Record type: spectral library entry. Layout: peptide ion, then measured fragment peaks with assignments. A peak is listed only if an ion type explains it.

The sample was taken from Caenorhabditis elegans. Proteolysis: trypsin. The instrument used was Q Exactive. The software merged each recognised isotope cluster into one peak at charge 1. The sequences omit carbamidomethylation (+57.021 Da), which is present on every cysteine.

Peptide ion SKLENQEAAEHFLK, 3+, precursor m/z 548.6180
147.113	767	y1
215.138	666	internal-LE-CO
216.133	632	b2
243.134	370	internal-LE
260.196	115	y2
311.206	144	b3-H2O
407.265	292	y3
527.771	131	y9-H2O^2
544.326	151	y4
619.291	147	b11^2
673.368	352	y5
700.360	176	b6
744.409	762	y6
815.444	999	y7
944.481	389	y8
Reliability: near certain

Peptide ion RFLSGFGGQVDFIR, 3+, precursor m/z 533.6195
175.119	257	y1
186.087	95	internal-GQ
243.109	61	internal-GGQ
263.103	41	internal-DF
288.203	94	y2
304.177	25	b2
417.261	85	b3
435.271	549	y3
504.292	74	b4
550.298	999	y4
561.315	806	b5
649.367	697	y5
680.388	341	a6
708.382	334	b6
737.408	44	a7
759.414	82	y6-H2O
760.400	116	y6-NH3
765.402	309	b7
777.424	66	y6
794.432	43	a8
822.422	200	b8
834.448	100	y7
874.441	64	y8-NH3
891.465	188	y8
922.486	152	a9
950.482	289	b9
Reliability: near certain